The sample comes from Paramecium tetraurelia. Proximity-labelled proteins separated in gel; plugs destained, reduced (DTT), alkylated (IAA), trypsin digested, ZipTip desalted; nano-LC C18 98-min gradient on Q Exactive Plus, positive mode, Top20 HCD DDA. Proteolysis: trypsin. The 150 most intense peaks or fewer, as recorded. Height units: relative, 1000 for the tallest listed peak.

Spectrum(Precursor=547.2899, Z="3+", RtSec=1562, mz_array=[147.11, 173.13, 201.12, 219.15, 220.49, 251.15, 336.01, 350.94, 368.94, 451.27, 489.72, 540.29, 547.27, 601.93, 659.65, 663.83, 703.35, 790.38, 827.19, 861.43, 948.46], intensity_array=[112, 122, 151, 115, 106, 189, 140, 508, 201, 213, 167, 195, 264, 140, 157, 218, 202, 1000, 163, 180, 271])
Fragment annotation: {"147.11": "y1", "540.29": "y4", "703.35": "y5", "790.38": "y6", "861.43": "y7", "948.46": "y8", "663.83": "y11++", "201.12": "b2", "451.27": "b4", "173.13": "a2", "251.15": "internal LH"}
Top hit: LSLHIQSASYAH[Carbamidomethyl]QK
Estimated confidence: likely, 70%